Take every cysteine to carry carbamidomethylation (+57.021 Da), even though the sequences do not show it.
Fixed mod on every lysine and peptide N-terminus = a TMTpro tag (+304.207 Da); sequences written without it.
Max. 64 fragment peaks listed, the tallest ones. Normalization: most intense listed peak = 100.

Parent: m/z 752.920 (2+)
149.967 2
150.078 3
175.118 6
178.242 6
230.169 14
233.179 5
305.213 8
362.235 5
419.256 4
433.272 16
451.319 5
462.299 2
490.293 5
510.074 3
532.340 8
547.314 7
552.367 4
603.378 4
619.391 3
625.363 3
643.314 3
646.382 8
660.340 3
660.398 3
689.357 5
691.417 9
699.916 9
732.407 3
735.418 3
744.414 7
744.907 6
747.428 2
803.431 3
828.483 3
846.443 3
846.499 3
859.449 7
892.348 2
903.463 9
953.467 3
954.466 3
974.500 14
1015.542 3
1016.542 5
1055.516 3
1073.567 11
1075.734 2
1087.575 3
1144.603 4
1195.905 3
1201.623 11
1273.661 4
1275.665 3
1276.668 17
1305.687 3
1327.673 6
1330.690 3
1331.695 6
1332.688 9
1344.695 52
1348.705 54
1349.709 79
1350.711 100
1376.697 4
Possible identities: {"GGAGVGSM[Dioxidation]TK": "40%"}
Peak labels:
149.967 2 n/a
150.078 3 n/a
175.118 6 n/a
178.242 6 n/a
230.169 14 n/a
233.179 5 n/a
305.213 8 whole tag
362.235 5 b1
419.256 4 b2
433.272 16 n/a
451.319 5 y1
462.299 2 a3
490.293 5 b3
510.074 3 n/a
532.340 8 n/a
547.314 7 b4
552.367 4 y2
603.378 4 n/a
619.391 3 n/a
625.363 3 n/a
643.314 3 n/a
646.382 8 b5
660.340 3 n/a
660.398 3 n/a
689.357 5 n/a
691.417 9 n/a
699.916 9 n/a
732.407 3 n/a
735.418 3 n/a
744.414 7 n/a
744.907 6 n/a
747.428 2 n/a
803.431 3 n/a
828.483 3 n/a
846.443 3 n/a
846.499 3 n/a
859.449 7 y5
892.348 2 n/a
903.463 9 n/a
953.467 3 b8
954.466 3 b8 13C
974.500 14 n/a
1015.542 3 y7
1016.542 5 n/a
1055.516 3 n/a
1073.567 11 n/a
1075.734 2 n/a
1087.575 3 n/a
1144.603 4 n/a
1195.905 3 n/a
1201.623 11 n/a
1273.661 4 n/a
1275.665 3 n/a
1276.668 17 n/a
1305.687 3 n/a
1327.673 6 n/a
1330.690 3 n/a
1331.695 6 n/a
1332.688 9 n/a
1344.695 52 n/a
1348.705 54 n/a
1349.709 79 n/a
1350.711 100 n/a
1376.697 4 n/a

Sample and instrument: Source species: Homo sapiens. The digestion used trypsin. Run on Orbitrap Fusion Lumos, fragmented with HCD.